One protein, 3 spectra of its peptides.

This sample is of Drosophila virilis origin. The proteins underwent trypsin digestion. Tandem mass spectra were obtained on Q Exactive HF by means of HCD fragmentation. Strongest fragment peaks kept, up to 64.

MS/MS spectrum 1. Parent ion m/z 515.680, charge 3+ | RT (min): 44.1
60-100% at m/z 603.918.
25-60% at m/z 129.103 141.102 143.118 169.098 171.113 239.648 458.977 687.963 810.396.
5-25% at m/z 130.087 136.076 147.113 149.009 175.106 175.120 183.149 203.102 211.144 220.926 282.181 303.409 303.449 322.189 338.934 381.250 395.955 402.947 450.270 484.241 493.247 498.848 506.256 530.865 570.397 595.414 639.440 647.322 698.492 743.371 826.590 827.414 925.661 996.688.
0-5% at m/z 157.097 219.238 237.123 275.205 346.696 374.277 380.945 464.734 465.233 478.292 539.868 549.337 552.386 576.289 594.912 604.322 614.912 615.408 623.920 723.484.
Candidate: VAPAPLAVKKPVVKK - 99%
Identified fragments:
* 147.113 = y1
* 275.205 = y2
* 374.277 = y3
* 570.397 = y5
* 698.492 = y6
* 826.590 = y7
* 925.661 = y8
* 996.688 = y9
* 498.848 = y9^2+
* 603.918 = y11^2+
* 639.440 = y12^2+
* 687.963 = y13^2+
* 458.977 = y13^3+
* 723.484 = y14^2+
* 171.113 = b2
* 549.337 = b6
* 129.103 = y1-H2O
* 130.087 = y1-NH3
* 595.414 = y11-NH3^2+
* 143.118 = a2
* 141.102 = int. AP-CO
* 169.098 = int. AP
* 183.149 = int. PL-CO
* 211.144 = int. PL
* 282.181 = int. APL
* 381.250 = int. PLAV
* 450.270 = int. PAPLA

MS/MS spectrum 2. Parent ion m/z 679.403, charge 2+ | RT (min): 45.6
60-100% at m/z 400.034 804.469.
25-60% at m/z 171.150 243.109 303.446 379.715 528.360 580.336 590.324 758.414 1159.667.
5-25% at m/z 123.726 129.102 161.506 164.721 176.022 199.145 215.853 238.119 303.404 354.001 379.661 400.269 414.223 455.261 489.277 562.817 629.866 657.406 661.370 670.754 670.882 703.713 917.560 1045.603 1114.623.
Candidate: VVNQLFEKRPK - 99%
Identified fragments:
* 400.269 = y3
* 528.360 = y4
* 657.406 = y5
* 804.469 = y6
* 917.560 = y7
* 1045.603 = y8
* 1159.667 = y9
* 580.336 = y9^2+
* 629.866 = y10^2+
* 199.145 = b2
* 1114.623 = b9
* 129.102 = y1-H2O
* 171.150 = a2
* 670.882 = parent-NH3^2+
* 243.109 = int. NQ
* 455.261 = int. VNQL

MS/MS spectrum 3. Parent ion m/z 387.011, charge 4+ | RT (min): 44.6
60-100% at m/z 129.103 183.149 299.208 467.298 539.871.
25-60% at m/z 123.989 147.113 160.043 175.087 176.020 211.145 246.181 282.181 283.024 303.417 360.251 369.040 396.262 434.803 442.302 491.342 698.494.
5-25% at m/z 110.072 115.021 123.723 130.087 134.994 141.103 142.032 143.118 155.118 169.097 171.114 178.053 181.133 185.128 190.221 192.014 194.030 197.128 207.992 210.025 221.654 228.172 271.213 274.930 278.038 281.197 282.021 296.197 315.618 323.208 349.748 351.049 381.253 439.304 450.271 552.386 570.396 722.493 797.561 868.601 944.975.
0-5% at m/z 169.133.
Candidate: KVAPAPLAVKKPVVK - 99%
Identified fragments:
* 147.113 = y1
* 246.181 = y2
* 442.302 = y4
* 221.654 = y4^2+
* 570.396 = y5
* 698.494 = y6
* 349.748 = y6^2+
* 797.561 = y7
* 868.601 = y8
* 434.803 = y8^2+
* 491.342 = y9^2+
* 539.871 = y10^2+
* 360.251 = y10^3+
* 228.172 = b2
* 299.208 = b3
* 396.262 = b4
* 467.298 = b5
* 129.103 = y1-H2O
* 130.087 = y1-NH3
* 211.145 = b2-NH3
* 281.197 = b3-H2O
* 282.181 = b3-NH3
* 141.103 = b3-H2O^2+
* 450.271 = b5-NH3
* 271.213 = a3
* 439.304 = a5
* 143.118 = int. VA-CO
* 169.097 = int. AP
* 169.133 = int. PV-CO
* 171.114 = int. VA
* 185.128 = int. LA
* 197.128 = int. PV
* 296.197 = int. PVV
* 381.253 = int. PLAV

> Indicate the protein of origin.
60S ribosomal protein L7a (Dvir\GJ16679, B4M825).

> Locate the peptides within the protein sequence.
KVAPAPLAVKKPVVK (16-30), VAPAPLAVKKPVVKK (17-31), VVNQLFEKRPK (32-42).

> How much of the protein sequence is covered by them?
Covered: 27 of 271 residues = 10%.